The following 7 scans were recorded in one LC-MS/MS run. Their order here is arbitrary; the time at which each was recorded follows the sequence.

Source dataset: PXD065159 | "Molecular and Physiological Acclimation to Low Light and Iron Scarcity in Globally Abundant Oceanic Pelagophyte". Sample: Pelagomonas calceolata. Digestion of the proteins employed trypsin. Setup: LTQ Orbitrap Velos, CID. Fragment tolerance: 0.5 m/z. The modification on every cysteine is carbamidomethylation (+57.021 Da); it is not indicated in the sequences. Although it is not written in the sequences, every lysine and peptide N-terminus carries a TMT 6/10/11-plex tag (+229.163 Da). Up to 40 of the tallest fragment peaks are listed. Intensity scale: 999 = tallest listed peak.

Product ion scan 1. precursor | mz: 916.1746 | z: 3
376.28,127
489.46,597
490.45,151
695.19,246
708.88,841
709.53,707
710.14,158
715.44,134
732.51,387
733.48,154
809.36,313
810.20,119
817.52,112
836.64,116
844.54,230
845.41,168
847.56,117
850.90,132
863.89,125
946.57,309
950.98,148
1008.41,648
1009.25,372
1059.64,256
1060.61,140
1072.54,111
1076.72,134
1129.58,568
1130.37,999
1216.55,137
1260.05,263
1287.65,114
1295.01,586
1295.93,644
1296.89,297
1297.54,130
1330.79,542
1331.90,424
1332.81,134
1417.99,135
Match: SLCNLEIKPWEADQDLK
Assignment confidence: 99%
Peak annotations:
mz,ion
376.28,y1
489.46,y2
490.45,y2 isotope
708.88,b8 2+
715.44,y4-NH3
732.51,y4
733.48,y4 isotope
817.52,b5
844.54,y10 2+
847.56,y5
850.90,b10 2+
946.57,b6
950.98,b12 2+
1008.41,b13 2+
1059.64,b7
1060.61,b7 isotope
1072.54,b14 2+
1129.58,b15 2+
1330.79,y9
1331.90,y9 isotope
Eluted at 60.6 min

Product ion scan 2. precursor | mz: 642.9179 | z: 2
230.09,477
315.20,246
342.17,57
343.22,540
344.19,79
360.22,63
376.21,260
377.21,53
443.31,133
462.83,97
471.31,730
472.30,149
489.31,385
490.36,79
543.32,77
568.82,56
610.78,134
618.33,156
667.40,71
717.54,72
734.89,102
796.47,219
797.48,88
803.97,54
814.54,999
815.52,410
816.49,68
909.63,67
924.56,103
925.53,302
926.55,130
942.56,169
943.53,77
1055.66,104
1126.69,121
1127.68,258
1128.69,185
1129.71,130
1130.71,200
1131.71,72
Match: IQPVELK
Assignment confidence: 99%
Peak annotations:
mz,ion
315.20,a1
343.22,b1
376.21,y1
377.21,y1 isotope
443.31,a2
462.83,y6-H2O 2+
471.31,b2
489.31,y2
490.36,y2 isotope
618.33,y3
667.40,b4
717.54,y4
796.47,b5
814.54,y5
815.52,y5 isotope
909.63,b6
924.56,y6-H2O
925.53,y6-NH3
926.55,y6-NH3 isotope
942.56,y6
943.53,y6 isotope
Eluted at 50.2 min

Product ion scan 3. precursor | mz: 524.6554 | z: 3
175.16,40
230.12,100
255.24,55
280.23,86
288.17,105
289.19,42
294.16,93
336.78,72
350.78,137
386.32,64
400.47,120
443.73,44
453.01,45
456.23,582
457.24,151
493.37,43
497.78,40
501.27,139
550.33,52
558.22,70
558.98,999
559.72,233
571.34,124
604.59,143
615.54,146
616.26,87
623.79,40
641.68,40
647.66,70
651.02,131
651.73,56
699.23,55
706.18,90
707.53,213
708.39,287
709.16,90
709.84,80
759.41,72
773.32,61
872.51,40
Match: KLVSDDLAPR
Assignment confidence: 99%
Peak annotations:
mz,ion
175.16,y1
255.24,y2-NH3
294.16,b1 2+
350.78,b2 2+
400.47,b3 2+
443.73,b4 2+
456.23,y4
457.24,y4 isotope
493.37,y9 2+
501.27,b5 2+
558.98,b6 2+
571.34,y5
615.54,b7 2+
651.02,b8 2+
773.32,y7
872.51,y8
Eluted at 43.4 min

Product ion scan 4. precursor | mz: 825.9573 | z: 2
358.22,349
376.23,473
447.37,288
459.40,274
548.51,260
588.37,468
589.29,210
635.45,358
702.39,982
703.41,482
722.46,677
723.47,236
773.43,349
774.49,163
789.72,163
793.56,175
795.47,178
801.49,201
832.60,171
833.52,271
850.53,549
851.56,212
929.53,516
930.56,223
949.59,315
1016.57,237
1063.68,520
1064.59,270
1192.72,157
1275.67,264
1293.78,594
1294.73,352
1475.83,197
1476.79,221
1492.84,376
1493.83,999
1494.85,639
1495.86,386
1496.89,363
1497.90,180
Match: QTENVQSSTAK
Assignment confidence: 99%
Peak annotations:
mz,ion
358.22,b1
376.23,y1
447.37,y2
459.40,b2
548.51,y3
588.37,b3
589.29,b3 isotope
635.45,y4
702.39,b4
703.41,b4 isotope
722.46,y5
723.47,y5 isotope
801.49,b5
832.60,y6-H2O
833.52,y6-NH3
850.53,y6
851.56,y6 isotope
929.53,b6
930.56,b6 isotope
949.59,y7
1016.57,b7
1063.68,y8
1064.59,y8 isotope
1192.72,y9
1275.67,b10
1293.78,y10
1294.73,y10 isotope
Eluted at 30.7 min

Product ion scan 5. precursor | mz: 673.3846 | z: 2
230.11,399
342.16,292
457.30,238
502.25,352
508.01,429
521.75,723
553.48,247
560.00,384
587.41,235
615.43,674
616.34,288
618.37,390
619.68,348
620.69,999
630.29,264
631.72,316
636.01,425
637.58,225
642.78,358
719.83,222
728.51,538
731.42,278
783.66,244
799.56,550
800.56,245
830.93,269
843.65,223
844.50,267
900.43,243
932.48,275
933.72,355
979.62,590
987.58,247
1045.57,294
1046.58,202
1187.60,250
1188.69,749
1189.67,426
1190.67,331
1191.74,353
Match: ASNLLATSPSR
Assignment confidence: 99%
Peak annotations:
mz,ion
342.16,y3-NH3
502.25,b3
587.41,a4
615.43,b4
616.34,b4 isotope
618.37,y6
728.51,b5
731.42,y7
799.56,b6
800.56,b6 isotope
844.50,y8
900.43,b7
987.58,b8
1045.57,y10
1046.58,y10 isotope
Eluted at 42.7 min

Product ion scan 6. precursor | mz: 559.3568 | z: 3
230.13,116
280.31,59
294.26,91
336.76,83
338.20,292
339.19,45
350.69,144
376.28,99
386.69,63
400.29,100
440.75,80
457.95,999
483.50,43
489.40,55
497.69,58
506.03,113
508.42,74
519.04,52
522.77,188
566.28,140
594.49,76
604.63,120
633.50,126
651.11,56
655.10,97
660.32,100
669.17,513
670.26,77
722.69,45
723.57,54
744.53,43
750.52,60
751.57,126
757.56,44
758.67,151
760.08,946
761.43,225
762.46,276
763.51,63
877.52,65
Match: KIVDESGLK
Assignment confidence: 99%
Peak annotations:
mz,ion
294.26,b1 2+
350.69,b2 2+
376.28,y1
400.29,b3 2+
457.95,b4 2+
489.40,y2
522.77,b5 2+
566.28,b6 2+
594.49,b7 2+
633.50,y4
651.11,b8 2+
744.53,y5-H2O
762.46,y5
763.51,y5 isotope
877.52,y6
Eluted at 44.1 min

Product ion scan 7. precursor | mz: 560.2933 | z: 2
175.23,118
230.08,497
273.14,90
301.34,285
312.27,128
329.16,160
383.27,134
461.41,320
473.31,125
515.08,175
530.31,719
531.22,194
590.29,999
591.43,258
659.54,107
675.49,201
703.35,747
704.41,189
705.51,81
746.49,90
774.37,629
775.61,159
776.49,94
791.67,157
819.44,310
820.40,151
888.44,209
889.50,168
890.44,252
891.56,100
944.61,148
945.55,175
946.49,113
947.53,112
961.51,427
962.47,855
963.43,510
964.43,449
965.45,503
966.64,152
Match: ACELANGR
Assignment confidence: 99%
Peak annotations:
mz,ion
175.23,y1
273.14,a1
301.34,b1
329.16,y3-NH3
461.41,b2
530.31,y5
531.22,y5 isotope
590.29,b3
591.43,b3 isotope
703.35,b4
704.41,b4 isotope
774.37,b5
819.44,y7
820.40,y7 isotope
888.44,b6
945.55,b7
946.49,b7 isotope
Eluted at 31.4 min